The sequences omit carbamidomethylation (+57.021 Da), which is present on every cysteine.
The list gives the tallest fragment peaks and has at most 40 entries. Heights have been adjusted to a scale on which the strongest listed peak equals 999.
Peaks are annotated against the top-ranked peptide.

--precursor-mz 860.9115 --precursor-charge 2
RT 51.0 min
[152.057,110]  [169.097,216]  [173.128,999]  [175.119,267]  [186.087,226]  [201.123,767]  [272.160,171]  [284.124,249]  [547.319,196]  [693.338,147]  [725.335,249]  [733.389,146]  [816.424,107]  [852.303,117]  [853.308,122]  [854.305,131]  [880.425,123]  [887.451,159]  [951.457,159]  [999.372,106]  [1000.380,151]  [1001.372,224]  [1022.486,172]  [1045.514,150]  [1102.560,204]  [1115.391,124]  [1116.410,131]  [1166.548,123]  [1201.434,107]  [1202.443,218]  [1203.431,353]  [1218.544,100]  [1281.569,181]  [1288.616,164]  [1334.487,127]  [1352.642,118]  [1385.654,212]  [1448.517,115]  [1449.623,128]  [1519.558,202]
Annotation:
y1 +R 175.12
y5 547.32
y7 +AD 733.39
y8 +M[+15.9949] 880.43
y9 +A 951.46
y10 +A 1022.49
y12 +GS 1166.55
y13 +D 1281.57
y15^2 +PA 725.34
b2 +SL 201.12
b3 +A 272.16
y8-CH4SO 816.42
y14-CH4SO 1288.62
y15-CH4SO^2 693.34
a2 173.13
internal AP 169.10
internal PAD 284.12
Top candidate: SLAPADGSAAM[+15.9949]ADSVVSR
Confidence: very high
Lower-ranked matches: none
Modified residues: oxidation on M11; Theoretical neutral mass: 1719.8098 Da; Mass error: -0.8 ppm; Share of listed intensity explained: 55%; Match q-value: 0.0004; Source protein: Uncharacterized protein (Rmet_2450, Q1LKJ9); Protein positions: 27-44; Species: Cupriavidus metallidurans; Residues whose order the peaks leave open: S1-L2, P4-A5, G7-S8, A12-D13, S14-S17

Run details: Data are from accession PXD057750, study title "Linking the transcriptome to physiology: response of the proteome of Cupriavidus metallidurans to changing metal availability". Species: Cupriavidus metallidurans CH34. Proteolytic enzyme: trypsin. The mass spectrometer used was Orbitrap Exploris 480, with HCD as the fragmentation method.